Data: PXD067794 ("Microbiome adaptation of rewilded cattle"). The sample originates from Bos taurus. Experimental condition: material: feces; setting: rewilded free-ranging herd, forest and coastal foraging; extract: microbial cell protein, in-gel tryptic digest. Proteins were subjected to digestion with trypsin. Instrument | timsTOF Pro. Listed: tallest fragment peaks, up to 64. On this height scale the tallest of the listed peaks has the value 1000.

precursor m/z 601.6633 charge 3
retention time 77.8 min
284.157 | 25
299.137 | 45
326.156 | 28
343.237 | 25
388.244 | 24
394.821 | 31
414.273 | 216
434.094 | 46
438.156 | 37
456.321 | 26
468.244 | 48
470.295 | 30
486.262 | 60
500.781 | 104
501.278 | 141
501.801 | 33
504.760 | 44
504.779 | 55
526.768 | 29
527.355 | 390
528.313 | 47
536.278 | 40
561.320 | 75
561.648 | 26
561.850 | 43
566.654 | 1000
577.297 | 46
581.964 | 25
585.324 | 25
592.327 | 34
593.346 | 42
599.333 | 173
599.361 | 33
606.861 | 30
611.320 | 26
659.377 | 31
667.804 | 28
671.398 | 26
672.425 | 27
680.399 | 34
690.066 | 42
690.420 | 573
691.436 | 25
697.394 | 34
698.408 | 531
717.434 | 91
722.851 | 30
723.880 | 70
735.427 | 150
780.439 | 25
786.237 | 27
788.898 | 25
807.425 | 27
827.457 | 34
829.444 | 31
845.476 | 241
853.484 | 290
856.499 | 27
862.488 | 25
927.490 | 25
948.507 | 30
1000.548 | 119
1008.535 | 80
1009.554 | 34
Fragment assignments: y10²⁺ = 659.38; y11²⁺ +E = 723.88; b4 = 486.26; b5 +L = 599.33; b6 +V = 698.41; b7 +F = 845.48; b8 +Y = 1008.54; b8²⁺ = 504.78; b4-H2O = 468.24; b6-H2O = 680.40; b7-H2O = 827.46; b9-H2O²⁺ = 577.30; internal-KELV = 470.30
Candidates, best first:
1. DLKELVFYYLIM[+57.0215]AK (30%)
2. DLKELVFYYLIMAK[+57.0215] (5%)
Localization is not certain.